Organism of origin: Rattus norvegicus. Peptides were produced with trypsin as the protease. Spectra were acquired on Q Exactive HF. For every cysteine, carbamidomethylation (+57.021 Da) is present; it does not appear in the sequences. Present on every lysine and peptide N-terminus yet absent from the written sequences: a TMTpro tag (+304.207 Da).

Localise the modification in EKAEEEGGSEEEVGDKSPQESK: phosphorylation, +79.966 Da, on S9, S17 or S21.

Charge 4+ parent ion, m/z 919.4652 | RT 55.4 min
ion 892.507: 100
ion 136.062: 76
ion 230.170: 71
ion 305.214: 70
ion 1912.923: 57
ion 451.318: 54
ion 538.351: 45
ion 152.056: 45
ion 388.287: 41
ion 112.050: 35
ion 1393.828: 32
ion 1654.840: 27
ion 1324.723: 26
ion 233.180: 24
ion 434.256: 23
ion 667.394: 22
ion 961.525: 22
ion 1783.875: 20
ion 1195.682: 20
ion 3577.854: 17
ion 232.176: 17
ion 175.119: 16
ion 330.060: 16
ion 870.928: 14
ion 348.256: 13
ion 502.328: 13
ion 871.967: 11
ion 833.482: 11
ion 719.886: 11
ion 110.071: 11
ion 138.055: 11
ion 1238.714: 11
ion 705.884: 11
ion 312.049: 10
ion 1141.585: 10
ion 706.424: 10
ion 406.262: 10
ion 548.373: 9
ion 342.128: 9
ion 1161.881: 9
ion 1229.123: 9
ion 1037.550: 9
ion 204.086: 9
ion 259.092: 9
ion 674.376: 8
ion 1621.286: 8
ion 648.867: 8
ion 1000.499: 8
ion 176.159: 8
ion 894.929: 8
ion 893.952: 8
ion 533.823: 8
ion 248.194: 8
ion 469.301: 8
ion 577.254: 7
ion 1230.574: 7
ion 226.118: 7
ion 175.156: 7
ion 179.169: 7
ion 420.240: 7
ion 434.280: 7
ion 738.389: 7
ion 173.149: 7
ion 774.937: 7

Placement on S17 fits y2 at 538.351, y3 at 667.394 and y5 at 892.507; placement on S21 does not. b10 at 1654.840, b11 at 1783.875 and b12 at 1912.923 can be explained by S17 but not by S9. The modified site is S17, giving EKAEEEGGSEEEVGDKS[+79.9663]PQESK.

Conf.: 0.99
Fragment matches: [(305.214, "intact tag"), (406.262, "a1"), (434.256, "b1"), (451.318, "y1"), (469.301, "b3++"), (533.823, "b4++"), (538.351, "y2"), (667.394, "y3"), (719.886, "b8++"), (892.507, "y5"), (961.525, "y6-H3PO4"), (1195.682, "b5"), (1324.723, "b6"), (1393.828, "y7-H3PO4"), (1621.286, "y21++"), (1654.840, "b10"), (1783.875, "b11"), (1912.923, "b12")]